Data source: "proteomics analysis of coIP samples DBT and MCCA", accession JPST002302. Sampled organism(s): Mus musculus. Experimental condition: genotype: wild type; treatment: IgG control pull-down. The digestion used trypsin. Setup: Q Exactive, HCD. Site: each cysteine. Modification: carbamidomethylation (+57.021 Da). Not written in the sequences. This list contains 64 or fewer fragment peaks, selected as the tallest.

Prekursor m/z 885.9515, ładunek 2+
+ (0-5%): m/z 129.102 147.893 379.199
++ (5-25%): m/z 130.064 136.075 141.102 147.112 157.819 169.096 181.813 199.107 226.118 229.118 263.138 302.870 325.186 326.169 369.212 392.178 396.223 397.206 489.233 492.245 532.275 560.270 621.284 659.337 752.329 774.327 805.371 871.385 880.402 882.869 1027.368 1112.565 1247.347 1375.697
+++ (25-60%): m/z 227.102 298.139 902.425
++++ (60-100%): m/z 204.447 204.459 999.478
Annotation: y1+ +K (147.11); y3+ +MT (379.20); y7+ (805.37); y8+ +P (902.43); y9+ +P (999.48); y10+ +L (1112.57); b2+ +AP (169.10); b3+ +Q[+0.9840] (298.14); b4+ +V (397.21); b5+ +Y (560.27); b6+ +V (659.34); y1-H2O+ (129.10); a2+ (141.10); a4+ (369.21); a5+ (532.28); PQ[+0.9840]-CO internal (199.11); PQ[+0.9840] internal (227.10); Q[+0.9840]V internal (229.12); VY internal (263.14); PQ[+0.9840]V internal (326.17); Q[+0.9840]VY internal (392.18); PQ[+0.9840]VY internal (489.23); PPPAE internal (492.25); PPPAEE internal (621.28); Y immonium (136.08)
Ranked matches:
#1 APQ[+0.9840]VYVLPPPAEEMTK - very strong
Mods: deamidation on Q3
Formula: C81H127N17O25S
Monoisotopic mass: 1769.8910 Da
Mass error: -1.4 ppm
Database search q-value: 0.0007
Precursor neutral mass: 1769.888 Da
Order taken from the database: A1-P2, P10-E13, M14-T15